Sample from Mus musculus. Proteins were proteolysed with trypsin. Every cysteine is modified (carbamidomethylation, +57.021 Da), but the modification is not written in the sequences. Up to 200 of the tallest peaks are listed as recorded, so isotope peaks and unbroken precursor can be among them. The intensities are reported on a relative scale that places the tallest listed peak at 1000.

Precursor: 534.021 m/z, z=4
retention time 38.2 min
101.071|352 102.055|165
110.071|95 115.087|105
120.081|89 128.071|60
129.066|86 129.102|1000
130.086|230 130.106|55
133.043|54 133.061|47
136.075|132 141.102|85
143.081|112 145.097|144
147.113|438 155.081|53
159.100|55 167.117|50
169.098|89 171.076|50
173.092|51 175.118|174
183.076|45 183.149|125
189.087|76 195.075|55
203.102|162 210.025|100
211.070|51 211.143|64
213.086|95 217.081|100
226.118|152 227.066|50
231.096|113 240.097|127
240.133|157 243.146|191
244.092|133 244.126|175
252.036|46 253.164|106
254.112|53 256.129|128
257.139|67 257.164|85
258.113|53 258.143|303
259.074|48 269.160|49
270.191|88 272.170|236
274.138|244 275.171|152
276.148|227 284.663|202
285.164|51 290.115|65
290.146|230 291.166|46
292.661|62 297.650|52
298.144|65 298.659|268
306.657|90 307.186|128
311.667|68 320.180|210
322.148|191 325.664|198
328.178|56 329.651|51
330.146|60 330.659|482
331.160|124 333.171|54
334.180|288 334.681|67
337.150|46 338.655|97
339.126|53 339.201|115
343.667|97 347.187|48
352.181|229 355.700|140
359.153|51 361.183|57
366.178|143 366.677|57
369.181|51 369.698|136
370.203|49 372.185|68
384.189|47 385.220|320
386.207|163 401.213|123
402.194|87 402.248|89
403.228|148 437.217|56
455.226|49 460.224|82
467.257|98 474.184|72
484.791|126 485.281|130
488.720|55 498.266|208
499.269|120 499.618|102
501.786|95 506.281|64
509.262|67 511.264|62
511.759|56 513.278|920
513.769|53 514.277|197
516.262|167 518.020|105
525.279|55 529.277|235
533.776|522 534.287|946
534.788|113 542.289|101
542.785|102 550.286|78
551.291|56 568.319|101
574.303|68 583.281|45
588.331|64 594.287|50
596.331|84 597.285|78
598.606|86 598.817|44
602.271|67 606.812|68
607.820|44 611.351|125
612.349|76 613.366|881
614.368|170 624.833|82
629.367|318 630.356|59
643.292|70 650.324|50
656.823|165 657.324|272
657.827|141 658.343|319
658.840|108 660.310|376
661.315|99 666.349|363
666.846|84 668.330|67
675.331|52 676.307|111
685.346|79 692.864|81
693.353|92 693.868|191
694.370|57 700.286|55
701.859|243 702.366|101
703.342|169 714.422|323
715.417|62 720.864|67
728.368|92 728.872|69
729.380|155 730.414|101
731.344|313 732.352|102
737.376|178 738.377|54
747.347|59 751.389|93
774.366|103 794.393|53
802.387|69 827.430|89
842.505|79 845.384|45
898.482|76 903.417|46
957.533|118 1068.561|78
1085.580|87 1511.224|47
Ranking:
#1 IRDQM(diox)AATEQDKTPLQQK: 0.90
PTMs: dioxidation on M5; Elemental formula: C87H149N27O33S; Calculated mass: 2132.0532 Da; Explained intensity: 34%; Bonds covered: 15 of 17; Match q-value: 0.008; Protein match: Sarcoplasmic/endoplasmic reticulum calcium ATPase 1 (Atp2a1, Q8R429); Taxon: Mus musculus; Residues the ladder does not order: I1-R2, P14-L15
Peak assignments:
| m/z | ion |
|---|---|
| 101.071 | Q immonium |
| 102.055 | E immonium |
| 129.102 | y1-H2O |
| 130.086 | y1-NH3 |
| 130.106 | y1-H2O 13C |
| 147.113 | y1 |
| 226.118 | internal-AAT-H2O |
| 244.126 | internal-AAT |
| 253.164 | b2-NH3 |
| 257.139 | b4²⁺ |
| 258.143 | y2-NH3 |
| 270.191 | b2 |
| 275.171 | y2 |
| 307.186 | y5²⁺ |
| 329.651 | b5-H2O²⁺ |
| 330.146 | b5-NH3²⁺ |
| 338.655 | b5²⁺ |
| 339.201 | internal-PLQ |
| 359.153 | internal-TEQ |
| 372.185 | internal-QDK |
| 385.220 | b3 |
| 386.207 | y3-NH3 |
| 403.228 | y3 |
| 460.224 | b8²⁺ |
| 467.257 | internal-PLQQ |
| 474.184 | internal-TEQD |
| 485.281 | a4 |
| 513.278 | b4 |
| 514.277 | b4 13C |
| 596.331 | y5-NH3 |
| 598.817 | y10-H2O²⁺ |
| 613.366 | y5 |
| 614.368 | y5 13C |
| 658.343 | y11²⁺ |
| 658.840 | y11²⁺ 13C |
| 676.307 | b5 |
| 685.346 | y12-NH3²⁺ |
| 693.868 | y12²⁺ |
| 694.370 | y12²⁺ 13C |
| 714.422 | y6 |
| 720.864 | y13-NH3²⁺ |
| 729.380 | y13²⁺ |
| 747.347 | b6 |
| 802.387 | y14-NH3²⁺ |
| 842.505 | y7 |
| 957.533 | y8 |
| 1068.561 | y9-NH3 |
| 1085.580 | y9 |